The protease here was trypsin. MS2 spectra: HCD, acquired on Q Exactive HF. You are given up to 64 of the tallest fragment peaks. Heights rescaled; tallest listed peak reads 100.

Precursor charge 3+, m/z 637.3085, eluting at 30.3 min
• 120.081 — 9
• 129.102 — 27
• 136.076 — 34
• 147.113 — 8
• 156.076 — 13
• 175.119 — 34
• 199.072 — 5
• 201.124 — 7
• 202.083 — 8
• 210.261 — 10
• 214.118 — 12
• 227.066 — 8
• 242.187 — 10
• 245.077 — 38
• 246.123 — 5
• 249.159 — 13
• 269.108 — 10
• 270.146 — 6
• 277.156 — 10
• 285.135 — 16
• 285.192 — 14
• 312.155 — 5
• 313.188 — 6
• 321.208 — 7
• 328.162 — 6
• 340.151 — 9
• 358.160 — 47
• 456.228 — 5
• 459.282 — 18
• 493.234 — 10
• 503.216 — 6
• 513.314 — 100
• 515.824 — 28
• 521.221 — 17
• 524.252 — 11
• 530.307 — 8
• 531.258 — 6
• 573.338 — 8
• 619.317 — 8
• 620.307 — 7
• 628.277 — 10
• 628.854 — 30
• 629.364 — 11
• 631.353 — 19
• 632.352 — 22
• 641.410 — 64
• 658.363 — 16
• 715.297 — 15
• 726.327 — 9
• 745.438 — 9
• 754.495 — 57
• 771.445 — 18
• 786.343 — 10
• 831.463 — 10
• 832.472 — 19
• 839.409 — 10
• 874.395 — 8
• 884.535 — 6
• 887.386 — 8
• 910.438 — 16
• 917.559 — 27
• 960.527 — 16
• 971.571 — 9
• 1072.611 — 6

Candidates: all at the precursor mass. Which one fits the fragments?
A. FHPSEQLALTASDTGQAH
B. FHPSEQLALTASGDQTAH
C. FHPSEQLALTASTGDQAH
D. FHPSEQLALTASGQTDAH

B, FHPSEQLALTASGDQTAH. For the b and y ions, the match counts are 10 for A, 12 for B, 10 for C and 10 for D.

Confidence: firm
Fragment annotation: F immonium (120.081), y1 (156.076), b2 (285.135), y3 (328.162), y7^2+ (358.160), y4 (456.228), y6 (628.277), y7 (715.297), b6 (726.327), y8 (786.343), b7 (839.409), y9 (887.386), b8 (910.438)